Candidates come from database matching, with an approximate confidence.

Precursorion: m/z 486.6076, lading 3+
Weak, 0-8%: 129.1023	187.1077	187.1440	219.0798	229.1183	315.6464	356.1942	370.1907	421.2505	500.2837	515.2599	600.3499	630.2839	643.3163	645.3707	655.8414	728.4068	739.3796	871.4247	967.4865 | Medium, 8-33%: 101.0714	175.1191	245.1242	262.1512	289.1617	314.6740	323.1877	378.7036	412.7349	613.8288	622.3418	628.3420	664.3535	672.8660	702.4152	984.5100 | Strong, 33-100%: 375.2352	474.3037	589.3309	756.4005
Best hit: LTREQQLDVISR, probability 99%
Modified residues: none
Elemental formula: C61H108N20O21
Precursor mass error: +0.8 ppm
Share of listed intensity explained: 83%
Bond coverage: 10 of 11
Annotation:
175.1191: y1+
262.1512: y2+
375.2352: y3+
474.3037: y4+
589.3309: y5+
702.4152: y6+
622.3418: y10++
672.8660: y11++
500.2837: b4+
628.3420: b5+
314.6740: b5++
756.4005: b6+
378.7036: b6++
984.5100: b8+
245.1242: y2-NH3+
613.8288: y10-NH3++
664.3535: y11-NH3++
739.3796: b6-NH3+
370.1907: b6-NH3++
967.4865: b8-NH3+
187.1440: a2+
600.3499: a5+
728.4068: a6+
229.1183: int LD
515.2599: int TREQ
101.0714: imm Q

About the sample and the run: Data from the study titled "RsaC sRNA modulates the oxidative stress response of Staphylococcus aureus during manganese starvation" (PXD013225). Sample organism: Staphylococcus aureus. Sample details: material: cytoplasmic proteins; method: label-free nanoLC-MS/MS. Protein cleavage by trypsin.